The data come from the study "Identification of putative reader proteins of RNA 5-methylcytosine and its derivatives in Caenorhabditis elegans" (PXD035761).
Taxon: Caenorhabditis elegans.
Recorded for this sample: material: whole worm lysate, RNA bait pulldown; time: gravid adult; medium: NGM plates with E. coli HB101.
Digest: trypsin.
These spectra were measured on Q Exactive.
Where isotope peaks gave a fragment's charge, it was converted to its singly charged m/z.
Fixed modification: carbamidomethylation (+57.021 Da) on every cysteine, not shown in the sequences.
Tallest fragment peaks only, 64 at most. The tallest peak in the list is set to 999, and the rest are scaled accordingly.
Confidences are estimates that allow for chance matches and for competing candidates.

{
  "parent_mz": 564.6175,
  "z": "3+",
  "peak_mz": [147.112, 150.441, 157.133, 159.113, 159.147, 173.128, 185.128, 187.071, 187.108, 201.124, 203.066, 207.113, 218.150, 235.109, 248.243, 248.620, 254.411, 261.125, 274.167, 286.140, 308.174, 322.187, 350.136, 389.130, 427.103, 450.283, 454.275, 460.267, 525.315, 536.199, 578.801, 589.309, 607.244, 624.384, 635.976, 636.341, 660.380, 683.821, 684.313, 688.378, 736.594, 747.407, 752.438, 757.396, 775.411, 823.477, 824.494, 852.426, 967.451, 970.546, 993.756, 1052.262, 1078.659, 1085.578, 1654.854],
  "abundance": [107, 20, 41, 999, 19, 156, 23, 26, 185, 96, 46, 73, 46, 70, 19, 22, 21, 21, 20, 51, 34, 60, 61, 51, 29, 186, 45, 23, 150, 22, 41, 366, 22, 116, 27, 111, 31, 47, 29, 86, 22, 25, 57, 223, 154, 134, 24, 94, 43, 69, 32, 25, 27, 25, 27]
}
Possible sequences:
- SVFSDADFAQVAHVAK | 0.99
Modified residues: none | Molecular formula: C76H114N20O24 | Theoretical neutral mass: 1690.8315 Da | Share of listed intensity explained: 53% | Cleavages seen: 12 of 15 | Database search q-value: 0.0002 | Measured neutral mass: 1690.831 Da | Order not shown by the fragments: S1-V2, F3-D5
Fragment ions: 147.112 is y1; 159.113 is y3²⁺; 187.071 is DA internal; 187.108 is b2; 201.124 is y2-NH3; 203.066 is SD internal; 207.113 is FS-CO internal; 218.150 is y2; 235.109 is FS internal; 308.174 is VAH internal; 350.136 is FSD internal; 389.130 is SDAD internal; 454.275 is y4; 525.315 is y5; 578.801 is y11²⁺; 624.384 is y6; 752.438 is y7; 823.477 is y8; 970.546 is y9; 1085.578 is y10